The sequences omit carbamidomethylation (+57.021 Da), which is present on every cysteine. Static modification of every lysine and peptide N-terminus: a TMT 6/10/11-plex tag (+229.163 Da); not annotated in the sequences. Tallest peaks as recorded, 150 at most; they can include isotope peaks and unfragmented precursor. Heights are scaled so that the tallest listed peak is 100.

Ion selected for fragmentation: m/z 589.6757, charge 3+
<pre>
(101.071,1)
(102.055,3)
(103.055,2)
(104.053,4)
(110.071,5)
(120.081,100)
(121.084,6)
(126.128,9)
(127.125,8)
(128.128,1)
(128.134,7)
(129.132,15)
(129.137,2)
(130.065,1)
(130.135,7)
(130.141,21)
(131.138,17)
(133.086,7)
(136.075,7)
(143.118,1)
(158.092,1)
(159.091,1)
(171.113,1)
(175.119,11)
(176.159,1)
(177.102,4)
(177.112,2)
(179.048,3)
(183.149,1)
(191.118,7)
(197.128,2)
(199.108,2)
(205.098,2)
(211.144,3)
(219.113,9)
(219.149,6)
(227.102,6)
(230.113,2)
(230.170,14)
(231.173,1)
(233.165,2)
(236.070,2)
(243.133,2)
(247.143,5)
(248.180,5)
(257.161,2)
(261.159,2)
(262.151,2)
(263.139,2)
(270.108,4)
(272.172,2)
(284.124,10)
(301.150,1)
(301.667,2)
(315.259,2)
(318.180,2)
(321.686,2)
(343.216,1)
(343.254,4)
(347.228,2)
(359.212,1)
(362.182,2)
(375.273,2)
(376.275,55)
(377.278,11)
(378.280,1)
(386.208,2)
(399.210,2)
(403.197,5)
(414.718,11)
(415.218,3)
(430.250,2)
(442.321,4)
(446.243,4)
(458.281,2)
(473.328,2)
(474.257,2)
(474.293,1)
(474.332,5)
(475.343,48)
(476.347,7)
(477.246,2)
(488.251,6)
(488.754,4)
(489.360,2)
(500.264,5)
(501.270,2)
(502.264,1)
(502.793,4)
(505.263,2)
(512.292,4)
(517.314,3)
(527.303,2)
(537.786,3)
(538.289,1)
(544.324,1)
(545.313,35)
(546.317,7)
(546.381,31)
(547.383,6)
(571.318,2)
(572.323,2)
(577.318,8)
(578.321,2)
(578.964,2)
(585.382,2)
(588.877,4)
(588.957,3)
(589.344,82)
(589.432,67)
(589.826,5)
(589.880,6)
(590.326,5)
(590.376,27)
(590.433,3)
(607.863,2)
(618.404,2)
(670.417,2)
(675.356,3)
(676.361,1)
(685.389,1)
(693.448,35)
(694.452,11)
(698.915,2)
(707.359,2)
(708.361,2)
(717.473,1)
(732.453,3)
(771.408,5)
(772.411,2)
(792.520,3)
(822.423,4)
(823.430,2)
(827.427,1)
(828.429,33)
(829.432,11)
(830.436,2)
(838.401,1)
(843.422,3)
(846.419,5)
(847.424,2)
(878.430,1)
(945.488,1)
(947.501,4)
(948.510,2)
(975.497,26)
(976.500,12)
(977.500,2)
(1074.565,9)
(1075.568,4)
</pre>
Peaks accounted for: 376.28: y1 +K, 475.34: y2 +V, 546.38: y3 +A, 693.45: y4 +F, 347.23: y4^2, 792.52: y5 +V, 446.24: b2 +DT, 545.31: b3 +V, 771.41: b5 +PE, 828.43: b6 +G, 975.50: b7 +F, 1074.57: b8 +V, 527.30: b3-H2O, 517.31: a3, 947.50: a7, 143.12: internal AV-CO, 171.11: internal AV, 177.10: internal GF-CO, 191.12: internal FA-CO, 197.13: internal VP, 199.11: internal PE-CO, 205.10: internal GF, 219.11: internal FA, 219.15: internal FV-CO, 227.10: internal PE, 247.14: internal FV, 284.12: internal PEG, 318.18: internal VFA, 102.06: imm. E, 120.08: imm. F, 230.17: intact tag, 126.13: reporter, 127.13: reporter, 128.13: reporter, 128.13: reporter, 129.13: reporter, 129.14: reporter, 130.14: reporter, 130.14: reporter, 131.14: reporter, 121.08: imm. F iso1, 231.17: intact tag iso1, 377.28: y1 iso1, 378.28: y1 iso2, 476.35: y2 iso1, 546.32: b3 iso1, 547.38: y3 iso1, 694.45: y4 iso1, 772.41: b5 iso1, 829.43: b6 iso1, 830.44: b6 iso2, 948.51: a7 iso1, 976.50: b7 iso1, 977.50: b7 iso2, 1075.57: b8 iso1
Best hit: DTVPEGFVFAVK, 99%
Mods: only the fixed ones
Chemical formula: C78[13C]8H133N15[15N]2O22
Theoretical neutral mass: 1766.0020 Da
Protein match: DUF72 domain-containing protein (DQK91_03540, A0A6P1ZLC4)
Location: 32-43
Organism: Oceanidesulfovibrio marinus
Stretches of unproven order: D1-T2, P4-E5

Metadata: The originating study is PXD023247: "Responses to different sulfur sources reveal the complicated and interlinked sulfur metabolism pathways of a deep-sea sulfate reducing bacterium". The sample material stems from Oceanidesulfovibrio marinus. Recorded for this sample: run type: fraction series; strain: CS1; material: cells. Proteins were proteolysed with trypsin. Run on Q Exactive Plus, fragmented with HCD.